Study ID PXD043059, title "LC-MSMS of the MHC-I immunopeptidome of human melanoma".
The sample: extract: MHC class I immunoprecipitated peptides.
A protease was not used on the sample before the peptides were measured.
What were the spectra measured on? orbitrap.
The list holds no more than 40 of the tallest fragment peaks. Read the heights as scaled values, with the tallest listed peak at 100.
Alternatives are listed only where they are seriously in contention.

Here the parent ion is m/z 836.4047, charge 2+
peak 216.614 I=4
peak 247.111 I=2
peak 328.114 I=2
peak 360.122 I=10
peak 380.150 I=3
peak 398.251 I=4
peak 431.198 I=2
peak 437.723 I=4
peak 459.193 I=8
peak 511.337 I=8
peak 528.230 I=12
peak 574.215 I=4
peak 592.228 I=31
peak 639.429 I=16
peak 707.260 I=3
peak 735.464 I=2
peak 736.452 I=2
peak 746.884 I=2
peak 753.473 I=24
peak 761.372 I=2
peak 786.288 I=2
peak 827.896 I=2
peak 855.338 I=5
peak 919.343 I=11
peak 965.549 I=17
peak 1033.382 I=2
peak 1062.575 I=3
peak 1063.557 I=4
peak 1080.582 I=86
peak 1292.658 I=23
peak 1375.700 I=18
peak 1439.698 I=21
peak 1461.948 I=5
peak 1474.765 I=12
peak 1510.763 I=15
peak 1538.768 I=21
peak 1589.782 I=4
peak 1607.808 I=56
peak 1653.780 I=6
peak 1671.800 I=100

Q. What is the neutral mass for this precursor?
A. The m/z less the proton mass (1.00728), all multiplied by 2, is 1670.795 Da.

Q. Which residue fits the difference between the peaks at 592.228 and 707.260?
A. The gap amounts to 115.032; the matching residue is aspartate (D) at residue mass 115.027.

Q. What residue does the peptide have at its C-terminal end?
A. Aspartate, symbol D.

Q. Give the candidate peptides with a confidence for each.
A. RQILKNPDDPDM[+15.9949]VD
Confidence: very strong, 99%

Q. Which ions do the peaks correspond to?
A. 247.11 [int(M[+15.9949]V)], 328.11 [int(PDD)], 360.12 [int(PDM[+15.9949])], 380.15 [y3], 398.25 [b3], 459.19 [int(PDM[+15.9949]V)], 511.34 [b4], 528.23 [y5-CH4SO], 574.22 [y5-H2O], 592.23 [y5], 639.43 [b5], 707.26 [y6], 735.46 [b6-H2O], 736.45 [b6-NH3], 753.47 [b6], 761.37 [b13-NH3^2], 827.90 [p-NH3^2], 855.34 [y8-CH4SO], 919.34 [y8], 965.55 [b8], 1033.38 [y9], 1062.58 [b9-H2O], 1063.56 [b9-NH3], 1080.58 [b9], 1292.66 [b11], 1375.70 [b12-CH4SO], 1439.70 [b12], 1474.77 [b13-CH4SO], 1510.76 [a13], 1538.77 [b13], 1671.80 [p]

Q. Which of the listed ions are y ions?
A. y3, y5, y6, y8 and y9.